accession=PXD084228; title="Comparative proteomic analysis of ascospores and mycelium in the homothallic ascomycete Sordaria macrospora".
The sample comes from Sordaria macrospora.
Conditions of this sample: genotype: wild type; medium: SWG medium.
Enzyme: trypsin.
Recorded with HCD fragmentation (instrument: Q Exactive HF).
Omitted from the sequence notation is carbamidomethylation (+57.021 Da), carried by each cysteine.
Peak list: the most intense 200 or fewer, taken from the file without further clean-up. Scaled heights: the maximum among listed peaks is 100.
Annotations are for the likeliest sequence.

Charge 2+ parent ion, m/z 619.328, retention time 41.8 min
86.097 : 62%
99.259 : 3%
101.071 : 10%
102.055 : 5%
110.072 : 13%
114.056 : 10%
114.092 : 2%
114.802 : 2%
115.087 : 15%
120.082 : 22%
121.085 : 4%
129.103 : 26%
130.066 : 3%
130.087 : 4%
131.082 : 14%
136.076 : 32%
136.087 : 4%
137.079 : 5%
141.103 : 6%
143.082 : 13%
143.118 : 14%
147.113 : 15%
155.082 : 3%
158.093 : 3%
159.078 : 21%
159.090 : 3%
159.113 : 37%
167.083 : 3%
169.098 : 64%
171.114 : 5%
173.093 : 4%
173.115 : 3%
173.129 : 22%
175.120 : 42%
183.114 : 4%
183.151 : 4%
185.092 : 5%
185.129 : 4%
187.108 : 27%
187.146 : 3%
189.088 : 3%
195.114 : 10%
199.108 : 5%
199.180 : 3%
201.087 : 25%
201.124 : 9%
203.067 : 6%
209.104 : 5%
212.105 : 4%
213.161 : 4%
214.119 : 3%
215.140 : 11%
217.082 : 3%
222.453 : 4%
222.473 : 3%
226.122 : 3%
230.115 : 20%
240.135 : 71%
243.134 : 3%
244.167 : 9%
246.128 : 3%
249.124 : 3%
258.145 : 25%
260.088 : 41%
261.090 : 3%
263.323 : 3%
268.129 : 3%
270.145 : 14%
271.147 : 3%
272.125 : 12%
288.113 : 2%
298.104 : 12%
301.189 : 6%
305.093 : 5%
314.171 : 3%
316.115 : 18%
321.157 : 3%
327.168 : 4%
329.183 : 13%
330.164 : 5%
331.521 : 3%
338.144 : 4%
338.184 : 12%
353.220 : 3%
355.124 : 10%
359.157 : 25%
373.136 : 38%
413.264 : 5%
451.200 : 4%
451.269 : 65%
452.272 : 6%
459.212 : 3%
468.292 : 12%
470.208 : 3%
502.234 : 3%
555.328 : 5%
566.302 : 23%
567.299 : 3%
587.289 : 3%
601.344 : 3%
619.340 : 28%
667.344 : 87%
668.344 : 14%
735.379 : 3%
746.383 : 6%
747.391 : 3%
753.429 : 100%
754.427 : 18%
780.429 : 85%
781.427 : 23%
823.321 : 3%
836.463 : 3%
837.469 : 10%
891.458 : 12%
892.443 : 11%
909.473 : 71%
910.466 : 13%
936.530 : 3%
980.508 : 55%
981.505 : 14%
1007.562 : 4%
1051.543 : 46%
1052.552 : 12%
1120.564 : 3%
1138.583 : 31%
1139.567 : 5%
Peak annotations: 86.097 immonium L/I, 102.055 immonium E, 115.087 int(AA-CO), 131.082 int(SA-CO), 136.076 immonium Y, 137.079 immonium Y+i, 143.082 int(AA), 158.093 y1-NH3, 159.078 int(SA), 159.113 a2, 169.098 b2-H2O, 173.093 int(AE-CO), 175.120 y1, 187.108 b2, 187.146 int(IT-CO), 189.088 int(TD-CO), 201.087 int(AE), 212.105 int(SAA-H2O), 215.140 int(IT), 217.082 int(TD), 230.115 int(SAA), 240.135 b3-H2O, 243.134 int(EI), 258.145 b3, 272.125 int(AAE), 301.189 a4, 314.171 int(AEI), 321.157 y2-NH3, 329.183 b4, 338.184 y2, 359.157 int(SAAE), 451.269 y3, 452.272 y3+i, 459.212 int(EITD), 566.302 y4, 667.344 y5, 668.344 y5+i, 780.429 y6, 781.427 y6+i, 891.458 y7-H2O, 892.443 y7-NH3, 909.473 y7, 980.508 y8, 981.505 y8+i, 1051.543 y9, 1052.552 y9+i, 1120.564 y10-H2O, 1138.583 y10
Proposed peptide: VSAAEITDLYR
Match probability: 0.99
Molecular formula: C54H88N14O19
Calculated monoisotopic mass: 1236.6350 Da
Explained intensity: 63%
Source protein: pyridoxal kinase (SMACR_04882, A0A8S8ZXR6)
Residues: 63-73
Precursor neutral mass: 1236.641 Da
Stretches of unproven order: none